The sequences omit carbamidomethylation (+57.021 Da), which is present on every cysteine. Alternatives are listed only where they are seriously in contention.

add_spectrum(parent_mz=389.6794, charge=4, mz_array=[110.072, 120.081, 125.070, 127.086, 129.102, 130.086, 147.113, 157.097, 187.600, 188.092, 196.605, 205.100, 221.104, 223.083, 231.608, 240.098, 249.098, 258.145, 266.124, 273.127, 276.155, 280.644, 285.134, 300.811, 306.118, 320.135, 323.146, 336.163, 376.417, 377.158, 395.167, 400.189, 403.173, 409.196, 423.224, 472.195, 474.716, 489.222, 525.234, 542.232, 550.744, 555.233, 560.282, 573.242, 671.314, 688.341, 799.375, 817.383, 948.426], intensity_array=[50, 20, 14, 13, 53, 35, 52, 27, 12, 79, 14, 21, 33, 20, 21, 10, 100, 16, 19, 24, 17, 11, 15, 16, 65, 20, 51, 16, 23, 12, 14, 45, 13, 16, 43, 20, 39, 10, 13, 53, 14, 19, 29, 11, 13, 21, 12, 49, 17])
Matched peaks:
147.113 → y1 +K
276.155 → y2 +E
423.224 → y3 +F
560.282 → y4 +H
280.644 → y4^2
688.341 → y5 +Q
817.383 → y6 +E
409.196 → y6^2
948.426 → y7 +M
474.716 → y7^2
525.234 → y8^2 +T
266.124 → b2 +QH
323.146 → b3 +G
129.102 → y1-18
130.086 → y1-17
258.145 → y2-18
671.314 → y5-17
336.163 → y5-17^2
799.375 → y6-18
400.189 → y6-18^2
249.098 → b2-17
306.118 → b3-17
403.173 → b4-17
489.222 → b5-18
285.134 → int(HF)
377.158 → int(EQH-18)
395.167 → int(EQH)
542.232 → int(EQHF)
110.072 → immonium H
120.081 → immonium F
Sequence: QHGPSTMEQHFEK
Estimated confidence: very high, 99%
Other possibilities: none
Modifications: none; Molecular formula: C66H98N20O22S; Calculated mass: 1554.6885 Da; Error: -0.0 ppm; Intensity explained: 69%; Bonds covered: 10 of 12; Stretches of unproven order: Q1-H2, P4-S5

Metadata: Sample organism: Xenopus laevis. The peptides come from proteins digested with trypsin. Acquisition instrument: Q Exactive.